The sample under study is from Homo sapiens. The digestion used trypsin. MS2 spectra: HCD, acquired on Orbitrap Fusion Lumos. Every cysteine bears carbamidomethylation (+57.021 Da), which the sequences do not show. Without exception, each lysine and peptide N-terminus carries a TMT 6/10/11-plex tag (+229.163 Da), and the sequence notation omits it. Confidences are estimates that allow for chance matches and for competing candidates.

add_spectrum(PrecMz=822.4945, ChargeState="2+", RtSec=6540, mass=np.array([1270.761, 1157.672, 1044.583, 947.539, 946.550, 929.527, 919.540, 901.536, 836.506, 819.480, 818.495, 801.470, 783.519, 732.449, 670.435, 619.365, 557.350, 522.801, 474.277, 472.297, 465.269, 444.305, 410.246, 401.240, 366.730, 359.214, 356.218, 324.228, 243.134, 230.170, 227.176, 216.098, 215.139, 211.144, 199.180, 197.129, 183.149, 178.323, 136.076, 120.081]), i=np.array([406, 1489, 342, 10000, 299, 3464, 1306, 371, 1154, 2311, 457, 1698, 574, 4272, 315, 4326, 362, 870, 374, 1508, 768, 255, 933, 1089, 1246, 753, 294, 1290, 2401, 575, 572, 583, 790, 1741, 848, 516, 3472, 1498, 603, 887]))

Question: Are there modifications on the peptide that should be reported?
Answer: None.

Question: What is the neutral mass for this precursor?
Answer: 1642.974 Da = 2 × (m/z − 1.00728).

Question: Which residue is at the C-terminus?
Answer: Leucine or isoleucine (L/I).

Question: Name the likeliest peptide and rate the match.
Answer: EIFLSQPILLEL
Conf.: 0.99

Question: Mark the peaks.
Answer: 120.081 immonium F | 183.149 internal-PI-CO | 199.180 internal-IL-CO | 211.144 internal-PI | 216.098 internal-SQ | 227.176 internal-IL | 230.170 cleaved tag | 243.134 y2-H2O | 324.228 internal-PIL | 356.218 y3-H2O | 359.214 b1 | 444.305 a2 | 472.297 b2 | 619.365 b3 | 732.449 b4 | 801.470 b5-H2O | 819.480 b5 | 919.540 a6 | 929.527 b6-H2O | 947.539 b6 | 1044.583 b7 | 1157.672 b8 | 1270.761 b9